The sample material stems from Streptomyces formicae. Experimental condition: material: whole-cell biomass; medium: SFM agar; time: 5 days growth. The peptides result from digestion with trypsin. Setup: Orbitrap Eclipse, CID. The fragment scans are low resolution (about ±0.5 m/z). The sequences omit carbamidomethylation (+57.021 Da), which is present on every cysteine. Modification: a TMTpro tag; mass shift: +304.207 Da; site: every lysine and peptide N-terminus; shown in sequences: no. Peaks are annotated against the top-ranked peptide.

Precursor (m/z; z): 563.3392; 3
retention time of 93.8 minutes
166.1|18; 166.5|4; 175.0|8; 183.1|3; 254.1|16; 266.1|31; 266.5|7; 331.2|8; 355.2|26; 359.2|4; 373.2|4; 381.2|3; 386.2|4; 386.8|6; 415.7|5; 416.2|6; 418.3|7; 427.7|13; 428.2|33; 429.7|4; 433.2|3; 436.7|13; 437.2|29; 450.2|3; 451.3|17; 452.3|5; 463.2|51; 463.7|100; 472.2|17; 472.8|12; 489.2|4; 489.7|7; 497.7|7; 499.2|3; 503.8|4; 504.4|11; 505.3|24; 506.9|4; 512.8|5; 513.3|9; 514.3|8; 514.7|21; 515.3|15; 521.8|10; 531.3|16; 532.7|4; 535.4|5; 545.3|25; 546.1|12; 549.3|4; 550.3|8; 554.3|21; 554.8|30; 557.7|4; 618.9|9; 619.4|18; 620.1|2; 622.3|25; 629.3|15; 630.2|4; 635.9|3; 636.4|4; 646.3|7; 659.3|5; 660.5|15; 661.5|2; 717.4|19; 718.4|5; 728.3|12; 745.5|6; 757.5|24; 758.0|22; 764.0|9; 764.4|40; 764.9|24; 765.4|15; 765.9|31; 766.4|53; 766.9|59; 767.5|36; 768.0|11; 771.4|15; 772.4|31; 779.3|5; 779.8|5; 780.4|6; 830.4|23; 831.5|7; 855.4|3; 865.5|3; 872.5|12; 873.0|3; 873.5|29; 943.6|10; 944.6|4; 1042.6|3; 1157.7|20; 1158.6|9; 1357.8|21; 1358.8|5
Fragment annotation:
ion	m/z
y1 +R	175.0
y2 +R	331.2
y2(2+)	166.1
y5 +DAE	646.3
y6 +V	745.5
y6(2+)	373.2
y7(2+) +L	429.7
y9(2+) +GL	514.7
y11(2+) +LE	635.9
b1 +I	418.3
b3 +LE	660.5
b4 +G	717.4
b5 +L	830.4
b6 +L	943.6
b6(2+)	472.2
b7 +V	1042.6
b7(2+)	521.8
b10 +DAE	1357.8
b11(2+) +R	757.5
y5-NH3	629.3
b6-H2O(2+)	463.2
y4(2+) or b2(2+)	266.1
y4 or b2	531.3
b8 or y10	1157.7
y5-NH3+i	630.2
b3+i	661.5
b4+i	718.4
b5+i	831.5
b6+i	944.6
b10+i	1358.8
Peptide: ILEGLLVDAERR
Posterior probability: 0.99
PTMs: only the fixed ones | Chemical formula: C68[13C]7H131N19[15N]2O22 | Calculated mass: 1686.9953 Da | Error: +0.3 ppm | Share of listed intensity explained: 28% | From protein: Pup--protein ligase (pafA, A0ABY3WNA6) | Location: 85-96 | Species: Streptomyces formicae | Measured neutral mass: 1686.996 Da